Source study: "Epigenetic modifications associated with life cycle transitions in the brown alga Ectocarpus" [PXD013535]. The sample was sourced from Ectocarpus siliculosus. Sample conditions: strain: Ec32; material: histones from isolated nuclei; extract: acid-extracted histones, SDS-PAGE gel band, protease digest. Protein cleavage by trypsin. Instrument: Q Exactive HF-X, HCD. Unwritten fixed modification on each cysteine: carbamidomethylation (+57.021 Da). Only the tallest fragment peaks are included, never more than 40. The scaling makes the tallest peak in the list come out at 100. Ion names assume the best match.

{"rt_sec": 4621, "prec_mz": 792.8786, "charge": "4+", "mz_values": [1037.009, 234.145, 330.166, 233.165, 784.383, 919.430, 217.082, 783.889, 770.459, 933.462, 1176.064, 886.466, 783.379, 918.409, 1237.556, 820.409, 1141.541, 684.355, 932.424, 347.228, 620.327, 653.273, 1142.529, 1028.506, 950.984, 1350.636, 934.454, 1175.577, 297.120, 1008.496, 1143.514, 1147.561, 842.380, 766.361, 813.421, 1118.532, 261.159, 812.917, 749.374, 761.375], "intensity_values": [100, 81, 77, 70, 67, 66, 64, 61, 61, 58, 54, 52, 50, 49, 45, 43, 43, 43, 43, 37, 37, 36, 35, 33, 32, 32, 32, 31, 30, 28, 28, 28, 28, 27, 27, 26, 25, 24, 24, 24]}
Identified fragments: y7 = 770.459; y14++ = 812.917; y15++ = 886.466; y16++ = 950.984; y17++ = 1008.496; y18++ = 1037.009; y19++ = 1118.532; y21++ = 1175.577; b2 = 261.159; b24+++ = 918.409; y18-NH3++ = 1028.506; a2 = 233.165; int. ELS = 330.166; y14++ 13C = 813.421
Peptide candidates:
#1 LFQGQMNGGYGDEFELSHEKMPWAGLVK: 0.90
PTMs: none | Elemental formula: C143H210N36O42S2 | Backbone bonds with an ion: 10 of 27 | Observed mass: 3167.485 Da | Order not shown by the fragments: L1-F2, Q3-N7, E15-M21, P22-A24, G25-K28